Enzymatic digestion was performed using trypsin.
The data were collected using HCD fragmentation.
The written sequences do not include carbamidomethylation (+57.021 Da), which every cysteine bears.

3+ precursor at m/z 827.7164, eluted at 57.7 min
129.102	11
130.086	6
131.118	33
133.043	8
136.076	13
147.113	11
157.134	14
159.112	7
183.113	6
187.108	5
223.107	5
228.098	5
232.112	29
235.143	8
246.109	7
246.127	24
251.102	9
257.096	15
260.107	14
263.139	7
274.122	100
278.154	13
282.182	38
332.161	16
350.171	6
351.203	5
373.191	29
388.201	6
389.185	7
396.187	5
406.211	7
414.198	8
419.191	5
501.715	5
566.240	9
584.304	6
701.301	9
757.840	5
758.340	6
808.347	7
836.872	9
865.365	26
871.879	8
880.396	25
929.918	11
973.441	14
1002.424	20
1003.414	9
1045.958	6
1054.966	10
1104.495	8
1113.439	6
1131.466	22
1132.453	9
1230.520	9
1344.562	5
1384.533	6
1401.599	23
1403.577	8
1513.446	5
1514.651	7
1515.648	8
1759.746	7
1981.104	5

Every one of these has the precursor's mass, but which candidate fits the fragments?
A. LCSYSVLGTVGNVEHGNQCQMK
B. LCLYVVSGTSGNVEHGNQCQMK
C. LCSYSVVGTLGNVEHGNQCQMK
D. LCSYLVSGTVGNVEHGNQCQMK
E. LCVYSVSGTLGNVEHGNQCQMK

The answer is E. Matching the b and y ions to the spectrum gives 15 for A, 15 for B, 17 for C, 15 for D and 22 for E.

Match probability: 99%
Identified fragments: 129.102 y1-H2O | 130.086 y1-NH3 | 133.043 C(cam) immonium | 136.076 Y immonium | 147.113 y1 | 159.112 int. SV-CO | 187.108 int. SV | 223.107 int. YS-CO | 228.098 int. SGT-H2O | 232.112 int. CV-CO | 235.143 int. VY-CO | 246.109 int. SGT | 246.127 a2 | 251.102 int. YS | 260.107 int. CV | 263.139 int. VY | 274.122 b2 | 278.154 y2 | 332.161 int. VYS-H2O | 350.171 int. VYS | 373.191 b3 | 388.201 y3-H2O | 389.185 y3-NH3 | 406.211 y3 | 501.715 y8++ | 566.240 y4 | 701.301 y12++ | 757.840 y13++ | 758.340 y13++ M+1 | 808.347 y6 | 836.872 y15++ | 865.365 y7 | 871.879 y16-NH3++ | 880.396 y16++ | 929.918 y17++ | 973.441 y18++ | 1002.424 y8 | 1045.958 y19-H2O++ | 1054.966 y19++ | 1104.495 y20++ | 1113.439 y9-H2O | 1131.466 y9 | 1230.520 y10 | 1344.562 y11 | 1401.599 y12